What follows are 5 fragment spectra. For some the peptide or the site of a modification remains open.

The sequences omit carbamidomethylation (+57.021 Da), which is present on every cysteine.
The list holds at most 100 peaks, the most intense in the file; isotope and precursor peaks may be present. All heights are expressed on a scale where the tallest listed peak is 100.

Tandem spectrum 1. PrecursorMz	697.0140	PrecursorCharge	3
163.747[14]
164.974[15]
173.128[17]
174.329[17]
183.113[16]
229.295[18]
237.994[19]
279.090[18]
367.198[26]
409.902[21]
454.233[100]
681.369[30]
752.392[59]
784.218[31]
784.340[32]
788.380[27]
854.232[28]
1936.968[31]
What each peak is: 454.233 is y4, 752.392 is y7, 681.369 is y6, 367.198 is y3, 173.128 is a2, 183.113 is b2-H2O
Ranked matches:
- VTIAQGYDALSSMANISGYK 60%

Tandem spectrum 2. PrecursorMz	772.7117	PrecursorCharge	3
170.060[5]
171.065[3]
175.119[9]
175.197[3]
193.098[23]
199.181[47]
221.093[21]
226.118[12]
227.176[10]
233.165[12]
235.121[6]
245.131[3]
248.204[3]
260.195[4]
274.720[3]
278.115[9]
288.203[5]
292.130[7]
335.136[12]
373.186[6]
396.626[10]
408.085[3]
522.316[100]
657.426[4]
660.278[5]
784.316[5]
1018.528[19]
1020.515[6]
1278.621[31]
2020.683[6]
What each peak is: 522.316 is y4, 1278.621 is y10, 193.098 is a2, 221.093 is b2, 226.118 is internal-PQ, 335.136 is internal-NYG, 278.115 is internal-NY, 175.119 is y1, 292.130 is internal-YGA, 235.121 is internal-PH, 288.203 is y2
Ranked matches:
- GYIWNYGALPQTWEDPHLR 90%

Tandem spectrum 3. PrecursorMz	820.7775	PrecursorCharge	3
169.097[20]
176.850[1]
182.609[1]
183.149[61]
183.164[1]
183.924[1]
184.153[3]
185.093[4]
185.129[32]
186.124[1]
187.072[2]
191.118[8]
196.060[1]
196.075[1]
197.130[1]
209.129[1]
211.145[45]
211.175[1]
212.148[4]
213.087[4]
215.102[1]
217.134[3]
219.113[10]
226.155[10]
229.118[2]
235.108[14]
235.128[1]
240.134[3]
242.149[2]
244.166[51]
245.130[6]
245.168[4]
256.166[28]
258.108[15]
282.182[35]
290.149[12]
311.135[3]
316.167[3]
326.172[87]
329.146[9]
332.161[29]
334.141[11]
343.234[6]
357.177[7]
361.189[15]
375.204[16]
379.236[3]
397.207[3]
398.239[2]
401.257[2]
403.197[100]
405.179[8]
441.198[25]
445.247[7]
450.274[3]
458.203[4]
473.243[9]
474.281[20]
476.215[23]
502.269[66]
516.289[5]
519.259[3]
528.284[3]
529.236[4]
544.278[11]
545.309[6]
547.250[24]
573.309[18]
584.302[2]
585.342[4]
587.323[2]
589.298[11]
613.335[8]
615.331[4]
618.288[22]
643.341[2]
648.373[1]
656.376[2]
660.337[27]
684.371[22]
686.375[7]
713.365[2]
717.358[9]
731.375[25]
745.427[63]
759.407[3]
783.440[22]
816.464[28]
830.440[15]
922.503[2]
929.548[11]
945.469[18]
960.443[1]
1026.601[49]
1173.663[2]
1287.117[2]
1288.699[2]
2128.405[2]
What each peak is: 1026.601 is b9, 332.161 is y3-NH3, 589.298 is y12(2+), 245.130 is b2, 615.331 is b5, 316.167 is b3, 217.134 is a2
Ranked matches:
- MLALWLVAQSLGAPNGPVVHGSSR 60%

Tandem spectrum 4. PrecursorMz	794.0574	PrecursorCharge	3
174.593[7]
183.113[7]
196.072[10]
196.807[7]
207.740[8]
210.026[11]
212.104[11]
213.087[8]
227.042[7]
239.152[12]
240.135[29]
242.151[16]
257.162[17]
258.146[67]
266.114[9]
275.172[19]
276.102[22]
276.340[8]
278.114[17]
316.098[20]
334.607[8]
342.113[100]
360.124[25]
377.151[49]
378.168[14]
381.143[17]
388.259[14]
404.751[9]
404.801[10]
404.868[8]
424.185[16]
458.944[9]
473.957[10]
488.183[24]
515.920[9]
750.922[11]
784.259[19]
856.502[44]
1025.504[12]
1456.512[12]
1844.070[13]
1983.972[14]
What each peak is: 342.113 is b3-H2O, 258.146 is y2-NH3, 377.151 is internal-TM(+15.99)Q, 360.124 is b3, 488.183 is b4, 275.172 is y2, 257.162 is y2-H2O, 424.185 is b4-CH4SO, 388.259 is y3, 213.087 is b2
Ranked matches:
- (-17.03)-QTM(+15.99)QVDEHARPQTTLEQLQK 90%

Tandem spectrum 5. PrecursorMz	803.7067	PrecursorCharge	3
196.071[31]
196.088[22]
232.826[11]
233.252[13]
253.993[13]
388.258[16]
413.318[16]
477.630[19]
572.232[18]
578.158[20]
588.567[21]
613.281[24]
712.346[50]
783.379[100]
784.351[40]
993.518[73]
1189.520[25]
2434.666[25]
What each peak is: 783.379 is b7, 993.518 is b9, 712.346 is b6, 613.281 is b5, 572.232 is y9(2+)
Ranked matches:
- FAQEHVAPLVSSM(+15.99)DENSKM(+15.99)EK 90%

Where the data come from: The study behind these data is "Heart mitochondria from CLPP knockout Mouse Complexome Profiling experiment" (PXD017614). Derived from Mus musculus. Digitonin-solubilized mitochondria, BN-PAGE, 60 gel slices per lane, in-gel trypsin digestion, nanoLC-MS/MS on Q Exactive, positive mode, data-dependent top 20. The proteins underwent trypsin digestion. Mass spectrometer used: Q Exactive. The peak lists were processed by MaxQuant, which moves fragments of known charge to their 1+ m/z.